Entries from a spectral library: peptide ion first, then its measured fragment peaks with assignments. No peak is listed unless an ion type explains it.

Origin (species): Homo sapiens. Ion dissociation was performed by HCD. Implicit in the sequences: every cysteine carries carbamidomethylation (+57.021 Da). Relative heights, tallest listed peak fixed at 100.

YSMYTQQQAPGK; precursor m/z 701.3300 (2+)
m_z: 129.103 I: 38 label: y(1)-H2O
m_z: 130.087 I: 8 label: y(1)-NH3
m_z: 136.076 I: 76 label: imm(Y)
m_z: 147.114 I: 9 label: y(1)
m_z: 204.135 I: 13 label: y(2)
m_z: 223.109 I: 30 label: a(2)
m_z: 226.122 I: 6 label: internal APG
m_z: 233.093 I: 13 label: b(2)-H2O
m_z: 251.104 I: 29 label: b(2)
m_z: 301.188 I: 100 label: y(3)
m_z: 364.135 I: 25 label: b(3)-H2O
m_z: 372.227 I: 21 label: y(4)
m_z: 382.143 I: 7 label: b(3)
m_z: 628.350 I: 10 label: y(6)
m_z: 739.380 I: 12 label: y(7)-NH3
m_z: 756.395 I: 8 label: y(7)
m_z: 857.446 I: 53 label: y(8)
m_z: 1020.512 I: 36 label: y(9)
m_z: 1151.573 I: 10 label: y(10)
ID confidence: 0.99

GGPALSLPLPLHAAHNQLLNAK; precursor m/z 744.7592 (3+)
m_z: 110.071 I: 15 label: imm(H)
m_z: 129.102 I: 10 label: y(1)-H2O
m_z: 147.113 I: 11 label: y(1)
m_z: 169.097 I: 10 label: internal PA
m_z: 183.149 I: 11 label: internal LP-CO
m_z: 200.139 I: 9 label: y(2)-H2O
m_z: 211.144 I: 11 label: internal LP
m_z: 212.103 I: 27 label: b(3)
m_z: 218.149 I: 6 label: y(2)
m_z: 228.134 I: 7 label: internal LN
m_z: 255.145 I: 22 label: a(4)
m_z: 280.165 I: 7 label: internal SLP-H2O
m_z: 283.140 I: 41 label: b(4)
m_z: 298.176 I: 6 label: internal SLP
m_z: 332.192 I: 15 label: y(3)
m_z: 368.229 I: 23 label: a(5)
m_z: 396.224 I: 19 label: b(5)
m_z: 445.277 I: 8 label: y(4)
m_z: 465.243 I: 15 label: b(6)-H2O
m_z: 483.254 I: 8 label: b(6)
m_z: 578.331 I: 7 label: b(7)-H2O
m_z: 608.829 I: 10 label: y(11) 2+
m_z: 705.388 I: 8 label: y(13)-NH3 2+
m_z: 713.899 I: 70 label: y(13) 2+
m_z: 800.462 I: 7 label: y(7)
m_z: 810.459 I: 7 label: y(15)-NH3 2+
m_z: 810.955 I: 8 label: y(15)-NH3 2+ isotope
m_z: 818.967 I: 100 label: y(15) 2+
m_z: 875.510 I: 20 label: y(16) 2+
m_z: 919.024 I: 53 label: y(17) 2+
m_z: 937.520 I: 10 label: y(8)
m_z: 975.566 I: 20 label: y(18) 2+
m_z: 1008.559 I: 14 label: y(9)
m_z: 1079.595 I: 17 label: y(10)
m_z: 1216.657 I: 12 label: y(11)
m_z: 1426.789 I: 14 label: y(13)
ID confidence: 0.99